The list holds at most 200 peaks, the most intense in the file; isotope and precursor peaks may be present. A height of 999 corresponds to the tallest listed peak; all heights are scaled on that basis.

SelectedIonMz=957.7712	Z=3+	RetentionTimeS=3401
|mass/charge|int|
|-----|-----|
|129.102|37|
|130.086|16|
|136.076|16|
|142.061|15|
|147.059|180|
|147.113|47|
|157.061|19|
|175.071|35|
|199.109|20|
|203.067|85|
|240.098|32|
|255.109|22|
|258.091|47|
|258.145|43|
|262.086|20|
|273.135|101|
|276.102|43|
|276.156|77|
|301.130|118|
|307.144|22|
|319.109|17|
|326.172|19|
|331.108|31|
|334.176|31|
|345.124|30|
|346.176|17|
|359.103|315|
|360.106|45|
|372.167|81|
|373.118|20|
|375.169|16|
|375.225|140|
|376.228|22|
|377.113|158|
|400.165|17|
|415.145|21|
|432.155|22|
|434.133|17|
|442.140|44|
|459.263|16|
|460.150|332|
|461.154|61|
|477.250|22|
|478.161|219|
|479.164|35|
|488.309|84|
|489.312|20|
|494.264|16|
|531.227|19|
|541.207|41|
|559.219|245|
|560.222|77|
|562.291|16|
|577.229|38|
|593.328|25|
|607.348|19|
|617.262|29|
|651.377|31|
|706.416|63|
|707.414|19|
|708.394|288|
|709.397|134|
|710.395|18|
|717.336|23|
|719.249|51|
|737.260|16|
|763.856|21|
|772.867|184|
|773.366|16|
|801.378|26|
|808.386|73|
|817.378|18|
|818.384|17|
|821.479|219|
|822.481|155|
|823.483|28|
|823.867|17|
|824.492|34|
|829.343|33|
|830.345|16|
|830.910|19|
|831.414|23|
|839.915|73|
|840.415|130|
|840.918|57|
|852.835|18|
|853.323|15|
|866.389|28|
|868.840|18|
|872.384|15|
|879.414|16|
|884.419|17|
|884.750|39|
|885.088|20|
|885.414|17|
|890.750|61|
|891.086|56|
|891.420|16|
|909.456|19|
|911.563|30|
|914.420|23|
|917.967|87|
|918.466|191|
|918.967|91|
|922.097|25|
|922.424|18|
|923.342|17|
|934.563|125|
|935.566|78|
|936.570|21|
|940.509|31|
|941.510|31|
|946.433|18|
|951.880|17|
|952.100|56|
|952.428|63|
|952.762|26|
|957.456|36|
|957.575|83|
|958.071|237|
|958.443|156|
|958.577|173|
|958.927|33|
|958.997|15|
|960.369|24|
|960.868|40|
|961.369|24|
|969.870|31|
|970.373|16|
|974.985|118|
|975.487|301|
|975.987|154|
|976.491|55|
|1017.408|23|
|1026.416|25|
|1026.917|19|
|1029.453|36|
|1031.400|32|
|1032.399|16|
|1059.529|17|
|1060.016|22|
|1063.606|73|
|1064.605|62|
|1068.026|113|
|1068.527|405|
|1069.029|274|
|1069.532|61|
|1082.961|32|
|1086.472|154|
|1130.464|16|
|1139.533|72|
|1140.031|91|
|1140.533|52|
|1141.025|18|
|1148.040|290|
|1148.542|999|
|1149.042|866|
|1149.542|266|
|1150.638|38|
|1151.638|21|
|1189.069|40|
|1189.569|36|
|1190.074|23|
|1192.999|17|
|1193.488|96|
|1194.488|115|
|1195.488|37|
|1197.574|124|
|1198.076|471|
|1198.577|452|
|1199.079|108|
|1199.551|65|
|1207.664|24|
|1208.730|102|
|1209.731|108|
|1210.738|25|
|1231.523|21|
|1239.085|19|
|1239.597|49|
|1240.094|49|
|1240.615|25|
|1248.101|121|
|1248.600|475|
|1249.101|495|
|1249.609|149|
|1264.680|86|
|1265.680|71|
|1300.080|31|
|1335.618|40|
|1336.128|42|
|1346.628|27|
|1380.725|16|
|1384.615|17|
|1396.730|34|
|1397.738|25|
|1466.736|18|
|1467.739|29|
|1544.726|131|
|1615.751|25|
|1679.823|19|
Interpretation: [Carbamyl]-DSMTVC[Carbamidomethyl]WNRPDSDGGSEIIGYIVEK (secure)
Modified residues: carbamylation on the N-terminus and carbamidomethylation on C6
Mass error: +2.3 ppm
Intensity explained: 41%
Species: Homo sapiens
Precursor neutral mass: 2870.292 Da
Order taken from the database: D1-M3, P10-D11, S12-D13
Fragment ions: 129.102: y1-H2O | 130.086: y1-NH3 | 136.076: Y immonium | 147.113: y1 | 175.071: internal DS-CO | 203.067: internal DS | 258.145: y2-H2O | 273.135: internal WN-CO | 276.156: y2 | 301.130: internal WN | 334.176: internal IGY | 359.103: b3-H2O | 360.106: b3-H2O iso1 | 375.225: y3 | 376.228: y3 iso1 | 377.113: b3 | 415.145: internal PDSD | 460.150: b4-H2O | 461.154: b4-H2O iso1 | 478.161: b4 | 479.164: b4 iso1 | 488.309: y4 | 489.312: y4 iso1 | 559.219: b5-H2O | 560.222: b5-H2O iso1 | 577.229: b5 | 617.262: internal C[Carbamidomethyl]WNR | 651.377: y5 | 708.394: y6 | 709.397: y6 iso1 | 710.395: y6 iso2 | 719.249: b6-H2O | 737.260: b6 | 821.479: y7 | 822.481: y7 iso1 | 823.483: y7 iso2 | 830.910: y16-H2O(2+) | 831.414: y16-H2O(2+) iso1 | 839.915: y16(2+) | 840.415: y16(2+) iso1 | 840.918: y16(2+) iso2 | 909.456: y17-NH3(2+) | 917.967: y17(2+) | 918.466: y17(2+) iso1 | 918.967: y17(2+) iso2 | 923.342: b7 | 934.563: y8 | 935.566: y8 iso1 | 936.570: y8 iso2 | 952.100: precursor-NH3(3+) | 952.428: precursor-NH3(3+) iso1 | 952.762: precursor-NH3(3+) iso2 | 960.369: b17-H2O(2+) | 960.868: b17-NH3(2+) | 961.369: b17-NH3(2+) iso1 | 974.985: y18(2+) | 1017.408: b18-NH3(2+) | 1063.606: y9 | 1064.605: y9 iso1 | 1068.026: y19(2+) | 1139.533: y20-NH3(2+) | 1140.031: y20-NH3(2+) iso1 | 1140.533: y20-NH3(2+) iso2 | 1141.025: y20-NH3(2+) iso3 | 1148.040: y20(2+) | 1150.638: y10 | 1151.638: y10 iso1 | 1189.069: y21-NH3(2+) | 1189.569: y21-NH3(2+) iso1 | 1190.074: y21-NH3(2+) iso2 | 1193.488: b9 | 1194.488: b9 iso1 | 1195.488: b9 iso2 | 1197.574: y21(2+) | 1207.664: y11 | 1239.085: y22-H2O(2+) | 1239.597: y22-NH3(2+) | 1240.094: y22-NH3(2+) iso1 | 1248.101: y22(2+) | 1264.680: y12 | 1265.680: y12 iso1 | 1466.736: y14 | 1467.739: y14 iso1

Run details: This one is from Homo sapiens. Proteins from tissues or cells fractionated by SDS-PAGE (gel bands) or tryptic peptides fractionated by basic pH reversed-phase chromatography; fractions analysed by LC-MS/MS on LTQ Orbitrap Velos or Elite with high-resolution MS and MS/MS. The sample: clinical group: histologically normal; time: adult; material: heart; extract: SDS-PAGE gel protein fractionation; method: gel fractionation, LTQ Orbitrap Velos; fraction: 01. Proteolysis was carried out with trypsin. Fragmentation was done with HCD.